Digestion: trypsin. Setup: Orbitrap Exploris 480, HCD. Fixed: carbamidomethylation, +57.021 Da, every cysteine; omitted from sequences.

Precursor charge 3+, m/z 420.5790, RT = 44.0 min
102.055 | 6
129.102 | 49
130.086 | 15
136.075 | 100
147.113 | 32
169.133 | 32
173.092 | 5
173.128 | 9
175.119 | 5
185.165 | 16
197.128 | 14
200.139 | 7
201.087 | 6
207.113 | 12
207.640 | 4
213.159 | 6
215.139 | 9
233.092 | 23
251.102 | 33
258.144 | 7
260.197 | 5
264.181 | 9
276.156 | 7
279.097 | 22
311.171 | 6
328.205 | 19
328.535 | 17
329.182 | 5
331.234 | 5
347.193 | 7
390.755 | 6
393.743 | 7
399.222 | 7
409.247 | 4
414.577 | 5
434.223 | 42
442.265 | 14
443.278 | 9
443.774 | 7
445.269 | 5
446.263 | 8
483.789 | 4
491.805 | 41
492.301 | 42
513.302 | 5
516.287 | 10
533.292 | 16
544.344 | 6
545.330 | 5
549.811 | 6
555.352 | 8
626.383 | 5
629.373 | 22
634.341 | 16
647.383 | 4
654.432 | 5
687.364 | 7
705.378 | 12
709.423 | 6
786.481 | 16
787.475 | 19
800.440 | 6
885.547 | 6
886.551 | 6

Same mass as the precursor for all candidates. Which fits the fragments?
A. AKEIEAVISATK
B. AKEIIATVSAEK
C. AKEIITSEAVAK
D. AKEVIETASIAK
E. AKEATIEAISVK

Answer: B

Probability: 99%
Explained peaks: {"129.102": "y1-H2O", "434.223": "y4", "147.113": "y1", "634.341": "y6", "533.292": "y5", "130.086": "y1-NH3", "442.265": "b4", "705.378": "y7", "555.352": "b5", "347.193": "y3", "258.144": "y2-H2O", "687.364": "y7-H2O", "276.156": "y2", "200.139": "b2", "311.171": "b3-H2O", "709.423": "b7-H2O", "102.055": "E immonium", "329.182": "b3", "414.577": "precursor-H2O^3", "626.383": "b6", "483.789": "b10-H2O^2"}
Probable second peptide in the scan: YDPVNKVNAIK, charge 3, m/z 420.90; its peaks: y2 260.197, b2 279.097, y3 331.234, y5 544.344, y7 786.481, y8 885.547